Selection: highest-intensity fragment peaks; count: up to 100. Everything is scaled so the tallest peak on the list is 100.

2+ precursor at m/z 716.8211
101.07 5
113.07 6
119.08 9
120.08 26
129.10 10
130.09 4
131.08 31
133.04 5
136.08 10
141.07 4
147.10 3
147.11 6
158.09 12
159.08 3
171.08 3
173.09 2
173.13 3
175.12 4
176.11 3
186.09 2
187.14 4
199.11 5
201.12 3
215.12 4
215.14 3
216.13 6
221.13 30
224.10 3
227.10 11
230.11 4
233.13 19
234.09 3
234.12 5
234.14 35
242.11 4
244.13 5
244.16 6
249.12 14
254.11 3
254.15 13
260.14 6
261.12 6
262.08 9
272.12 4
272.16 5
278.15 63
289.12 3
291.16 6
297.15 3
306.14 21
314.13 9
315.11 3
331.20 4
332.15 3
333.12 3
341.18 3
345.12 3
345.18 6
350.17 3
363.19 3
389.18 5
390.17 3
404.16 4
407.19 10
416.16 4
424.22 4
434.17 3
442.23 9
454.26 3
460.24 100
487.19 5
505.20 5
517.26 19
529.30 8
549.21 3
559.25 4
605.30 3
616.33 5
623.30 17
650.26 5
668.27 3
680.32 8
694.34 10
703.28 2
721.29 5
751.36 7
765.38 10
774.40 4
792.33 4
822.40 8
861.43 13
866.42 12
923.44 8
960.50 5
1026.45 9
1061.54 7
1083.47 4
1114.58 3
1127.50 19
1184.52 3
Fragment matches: y(1) at 147.11, y(2) at 234.14, y(4) at 460.24, y(5) at 623.30, y(6) at 694.34, y(7) at 765.38, y(8) at 866.42, y(9) at 1026.45, y(10) at 1127.50, b(1) at 159.08, b(2) at 306.14, b(3) at 407.19, b(5) at 668.27, y(1)-H2O at 129.10, y(1)-NH3 at 130.09, y(2)-H2O at 216.13, y(3)-H2O at 345.18, y(4)-H2O at 442.23, y(5)-H2O at 605.30, b(3)-H2O at 389.18, b(4)-H2O at 549.21, b(5)-H2O at 650.26, b(6)-H2O at 721.29, b(7)-H2O at 792.33, a(1) at 131.08, a(2) at 278.15, int(TA) at 173.09, int(PE-CO) at 199.11, int(FT-CO) at 221.13, int(PE) at 227.10, int(YP-CO) at 233.13, int(TAA) at 244.13, int(FT) at 249.12, int(YP) at 261.12, int(TC(+57.02)) at 262.08, int(PES) at 314.13, int(C(+57.02)TA) at 333.12, int(YPE) at 390.17, int(C(+57.02)TAA) at 404.16, int(TC(+57.02)TA) at 434.17, F immonium at 120.08, C(cam) immonium at 133.04, Y immonium at 136.08
Candidates, best first:
- (+57.02)-TFTC(+57.02)TAAYPESK, probability 0.85
Modified residues: carbamidomethylation on the N-terminus and carbamidomethylation on C4; Formula: C62H93N15O22S; Precursor error: -4.5 ppm; Explained intensity: 67%; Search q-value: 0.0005; Taxon: Homo sapiens; Precursor neutral mass: 1431.628 Da; Order not fixed by the main ion series: P9-E10

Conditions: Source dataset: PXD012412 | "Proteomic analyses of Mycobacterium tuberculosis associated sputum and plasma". The study's record names Mycobacterium tuberculosis and Homo sapiens. Experimental condition: extract: FASP tryptic digest. Digestion enzyme: trypsin. Acquisition: HCD on Q Exactive.